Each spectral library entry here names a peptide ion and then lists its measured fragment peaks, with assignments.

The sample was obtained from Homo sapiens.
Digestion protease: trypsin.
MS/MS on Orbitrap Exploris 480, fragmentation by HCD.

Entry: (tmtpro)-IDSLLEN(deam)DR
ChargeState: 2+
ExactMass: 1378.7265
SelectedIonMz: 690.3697
mz: [110.071,120.080,136.075,138.055,158.092,175.118,201.097,204.086,230.170,233.180,244.140,272.135,273.119,290.145,305.213,323.224,387.161,388.145,390.303,405.172,418.297,451.319,533.324,620.356,681.363,705.445,733.440,846.523,847.413,962.440,975.565,1090.593,1205.608,1206.589,1218.594,1219.594,1221.604,1222.606,1223.608,1224.612]
h: [9,13,5,6,8,47,4,6,11,5,5,9,10,100,11,13,5,5,5,18,12,10,13,11,4,5,15,11,20,5,10,13,5,4,10,12,6,9,12,19]
label: [null,null,null,null,"y1-NH3","y1",null,null,null,null,null,"y2-H2O","y2-NH3","y2","intact tag",null,"y3-H2O","y3-NH3","a1","y3","b1",null,"b2","b3","parent-H2O++","a4","b4","b5","y7","y8","b6","b7","b8",null,null,null,null,null,null,null]
Probability: 0.99

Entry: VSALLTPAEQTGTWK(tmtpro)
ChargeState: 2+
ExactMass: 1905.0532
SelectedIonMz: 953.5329
mz: [120.081,136.075,138.055,169.097,175.118,204.086,215.139,227.175,230.170,240.134,258.144,270.144,272.160,298.139,305.214,323.224,341.181,343.233,355.197,371.228,385.244,388.287,426.197,436.255,451.319,454.265,468.281,567.349,637.398,661.356,738.446,795.466,896.514,1007.548,1024.573,1153.614,1224.653,1303.697,1321.705,1422.752]
h: [8,9,29,19,10,13,9,8,13,55,19,10,33,15,13,15,13,17,10,19,16,10,10,8,63,17,15,11,47,15,20,52,49,12,23,16,12,17,100,23]
label: [null,null,null,"b2-H2O",null,null,"int(LT)","int(LL)",null,"b3-H2O","b3","int(TPA)","int(SAL)","int(PAE)","intact tag",null,null,"a4",null,"b4","int(SALL)",null,"int(PAEQ)",null,"y1",null,null,"b6-H2O","y2","y9++","y3","y4","y5","y6-NH3","y6","y7","y8","y9-H2O","y9","y10"]
Probability: 0.99

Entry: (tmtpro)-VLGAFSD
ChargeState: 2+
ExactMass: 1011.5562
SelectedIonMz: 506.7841
mz: [120.080,120.084,121.442,165.506,176.111,178.357,203.066,221.076,235.107,265.076,299.957,324.552,333.281,350.135,356.099,376.287,404.282,425.619,475.743,517.366,525.374,574.387,597.981,617.430,645.424,713.757,764.497,792.487]
h: [100,6,4,3,3,3,5,39,8,3,3,3,3,4,3,7,28,4,4,11,4,54,4,20,60,3,11,8]
label: ["imm. F",null,null,null,null,null,"y2-H2O","y2","int(FS)",null,null,null,null,"y3-H2O",null,"a1","b1",null,null,"b2",null,"b3",null,"a4","b4",null,"a5","b5"]
Probability: 0.95